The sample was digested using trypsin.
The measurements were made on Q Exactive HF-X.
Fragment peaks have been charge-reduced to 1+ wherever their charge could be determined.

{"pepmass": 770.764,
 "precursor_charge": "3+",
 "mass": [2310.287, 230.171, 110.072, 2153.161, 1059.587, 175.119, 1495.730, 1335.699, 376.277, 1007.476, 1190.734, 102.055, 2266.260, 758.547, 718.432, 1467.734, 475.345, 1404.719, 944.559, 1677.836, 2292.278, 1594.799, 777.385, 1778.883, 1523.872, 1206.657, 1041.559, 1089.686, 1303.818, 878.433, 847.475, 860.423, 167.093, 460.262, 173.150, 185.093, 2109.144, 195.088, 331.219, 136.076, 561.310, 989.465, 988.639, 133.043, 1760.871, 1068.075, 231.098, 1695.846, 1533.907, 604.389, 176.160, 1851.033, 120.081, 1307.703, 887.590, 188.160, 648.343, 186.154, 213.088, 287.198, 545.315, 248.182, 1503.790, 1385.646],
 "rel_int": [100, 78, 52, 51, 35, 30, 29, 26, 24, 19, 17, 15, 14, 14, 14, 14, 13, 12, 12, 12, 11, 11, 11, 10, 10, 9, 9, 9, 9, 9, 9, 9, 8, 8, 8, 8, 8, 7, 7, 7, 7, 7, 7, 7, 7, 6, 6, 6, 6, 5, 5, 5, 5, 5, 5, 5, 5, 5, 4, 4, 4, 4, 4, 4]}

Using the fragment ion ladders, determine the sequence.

Given a precursor m/z of 770.764 and a charge of 3+, the neutral mass equals 2309.270 Da.

y ions: C-terminus first, starting mass water plus a proton (19.018):
y1 175.119: +156.101 = R
y 758.547: +583.428 = a gap, left open
y 887.590: +129.043 = E
y 988.639: +101.049 = T
y 1089.686: +101.047 = T
y 1190.734: +101.048 = T
y 1303.818: +113.084 = L/I
y 1533.907: +230.089 = a gap consistent with E + T, or M + V
y 1851.033: +317.126 = a gap consistent with M + W
End of the y ladder to MH+: 459.24 = a gap consistent with E + T, after taking off the terminal +229.16

Start at 1.007 (a proton) and follow the b series from the N-terminus:
b1 331.219: +330.212 = T with the terminal +229.16
b2 460.262: +129.043 = E
b3 561.310: +101.048 = T
b4 648.343: +87.033 = S
b5 777.385: +129.042 = E
b6 878.433: +101.048 = T
b7 1007.476: +129.043 = E

What the steps support is [+229.1629]-TETSETELTTTE(583.428 Da)R; they leave the rest open. L stands for leucine or isoleucine, which have the same mass.

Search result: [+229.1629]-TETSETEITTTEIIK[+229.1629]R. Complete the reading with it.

583.428: IIK[+229.1629], 583.426 by calculation
Peptide mass: 2309.273 Da (calculated).

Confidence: almost certain
Explained peaks: imm E at 102.055, y1 at 175.119, cleaved tag at 230.171, b1 at 331.219, b2 at 460.262, b3 at 561.310, b4 at 648.343, y4 at 758.547, b5 at 777.385, b6-H2O at 860.423, b6 at 878.433, y5 at 887.590, y6 at 988.639, b7-H2O at 989.465, b7 at 1007.476, b15-H2O 2+ at 1059.587, y7 at 1089.686, y8 at 1190.734, y9 at 1303.818, y11 at 1533.907, y14 at 1851.033, p at 2310.287